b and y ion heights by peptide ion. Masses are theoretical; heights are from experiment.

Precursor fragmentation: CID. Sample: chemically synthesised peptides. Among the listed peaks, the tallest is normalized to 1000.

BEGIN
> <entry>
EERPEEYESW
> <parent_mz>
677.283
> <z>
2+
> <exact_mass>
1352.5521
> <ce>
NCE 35
m/z	intensidade	atribuição
205.10	160	y1
259.09	20	b2
292.13	720	y2
385.67	40	b6++
415.19	240	b3
421.17	90	y3
467.20	10	b7++
531.72	60	b8++
548.24	40	y8++
575.24	420	b9++
584.24	320	y4
641.29	100	b5
713.28	40	y5
770.33	450	b6
933.39	320	b7
939.37	220	y7
1062.44	1000	b8
1095.47	50	y8
1149.47	820	b9
END

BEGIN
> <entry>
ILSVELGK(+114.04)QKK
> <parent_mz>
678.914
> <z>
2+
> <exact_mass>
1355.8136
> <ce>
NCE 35
m/z	intensidade	atribuição
227.18	50	b2
275.21	30	y2
314.21	40	b3
403.27	30	y3
408.26	40	y6++
413.28	10	b4
472.78	50	y7++
522.31	140	y8++
541.81	20	b9++
542.32	80	b5
565.83	1000	y9++
605.86	40	b10++
622.37	360	y10++
645.40	80	y4
655.40	30	b6
702.43	450	y5
815.51	350	y6
944.55	340	y7
954.56	40	b8
1043.62	80	y8
1082.62	50	b9
1130.65	270	y9
1210.72	80	b10
END

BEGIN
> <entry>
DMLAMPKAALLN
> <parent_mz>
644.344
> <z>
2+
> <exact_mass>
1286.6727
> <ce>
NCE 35
m/z	intensidade	atribuição
246.14	80	y2
247.07	90	b2
315.20	10	y6++
359.23	30	y3
360.16	160	b3
430.27	20	y4
431.20	270	b4
521.77	240	b10++
562.24	520	b5
578.32	790	b11++
586.83	20	y11++
629.40	30	y6
659.29	30	b6
726.45	1000	y7
787.38	20	b7
857.49	350	y8
858.42	160	b8
928.53	260	y9
929.46	190	b9
1041.61	50	y10
1042.54	380	b10
1155.63	320	b11
END

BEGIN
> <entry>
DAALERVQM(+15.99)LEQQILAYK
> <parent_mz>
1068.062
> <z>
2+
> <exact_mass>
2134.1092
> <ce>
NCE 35
m/z	intensidade	atribuição
381.21	300	y3
494.30	400	y4
515.75	100	b9++
607.38	200	y5
636.82	200	b11++
656.34	200	b6
700.85	200	b12++
755.40	400	b7
764.87	700	b13++
818.45	200	y13++
821.42	600	b14++
863.50	300	y7
877.96	200	b15++
883.46	700	b8
913.48	200	b16++
975.03	400	y16++
992.54	200	y8
995.01	100	b17++
1010.55	1000	y17++
1030.50	500	b9
1105.63	100	y9
1143.58	500	b10
1272.63	900	b11
1400.68	300	b12
1528.74	300	b13
1641.83	400	b14
1754.91	400	b15
1825.95	500	b16
END

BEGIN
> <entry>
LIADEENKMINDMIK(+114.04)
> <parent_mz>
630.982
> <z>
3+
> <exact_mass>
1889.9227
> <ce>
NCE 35
m/z	intensidade	atribuição
227.18	110	b2
261.16	190	y1
298.21	20	b3
374.24	70	y2
413.24	10	b4
457.23	10	b8++
489.74	30	y7++
505.28	40	y3
522.76	40	b9++
542.28	20	b5
579.30	40	b10++
620.31	40	y4
671.32	10	b6
675.33	20	y10++
693.83	160	b12++
734.35	110	y5
739.85	40	y11++
759.35	110	b13++
785.37	10	b7
797.37	80	y12++
815.89	180	b14++
832.88	1000	y13++
847.43	50	y6
889.43	100	y14++
913.46	20	b8
978.47	10	y7
1044.50	40	b9
1157.59	10	b10
END

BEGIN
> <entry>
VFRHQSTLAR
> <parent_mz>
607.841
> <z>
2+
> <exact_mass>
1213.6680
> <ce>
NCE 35
m/z	intensidade	atribuição
175.12	56	y1
247.14	19	b2
359.24	56	y3
378.20	19	b6++
403.25	389	b3
406.72	130	y7++
428.72	74	b7++
460.29	93	y4
485.27	278	b8++
520.79	204	b9++
540.30	130	b4
547.32	278	y5
558.31	167	y9++
668.36	111	b5
675.38	278	y6
755.39	56	b6
812.44	1000	y7
856.44	93	b7
969.53	93	b8
1040.56	519	b9
END

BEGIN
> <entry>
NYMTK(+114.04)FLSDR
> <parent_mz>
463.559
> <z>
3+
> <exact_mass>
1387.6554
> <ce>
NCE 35
m/z	intensidade	atribuição
145.58	20	y2++
175.12	30	y1
245.63	50	y4++
278.11	220	b2
290.15	60	y2
319.17	100	y5++
377.18	780	y3
409.15	100	b3
440.24	120	y6++
450.21	110	b6++
490.26	520	y4
506.75	190	b7++
510.20	90	b4
550.27	30	b8++
556.28	1000	y8++
607.78	10	b9++
637.33	340	y5
752.34	40	b5
899.41	30	b6
END

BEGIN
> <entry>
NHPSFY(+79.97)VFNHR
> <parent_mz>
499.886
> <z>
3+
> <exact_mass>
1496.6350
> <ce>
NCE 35
m/z	intensidade	atribuição
175.12	20	y1
213.61	10	y3++
218.60	10	b4++
252.11	140	b2
287.15	20	y4++
312.18	20	y2
336.68	20	y5++
413.65	20	b6++
426.22	60	y3
436.19	10	b4
458.20	30	y6++
463.18	20	b7++
531.73	10	y7++
573.29	60	y4
575.25	60	y8++
583.26	20	b5
623.77	1000	y9++
662.27	20	b10++
672.36	20	y5
692.30	10	y10++
826.29	30	b6
925.36	20	b7
END

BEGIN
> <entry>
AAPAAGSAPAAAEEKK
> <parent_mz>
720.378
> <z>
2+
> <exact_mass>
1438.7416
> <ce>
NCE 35
m/z	intensidade	atribuição
240.13	20	b3
311.17	20	b4
382.21	30	b5
439.23	10	b6
526.26	10	b7
565.30	40	y12++
597.30	40	b8
604.33	10	y5
649.34	1000	y14++
675.37	10	y6
684.86	30	y15++
843.46	200	y8
914.49	60	y9
1001.53	50	y10
1058.55	150	y11
1129.58	50	y12
1165.55	20	b14
1200.62	10	y13
END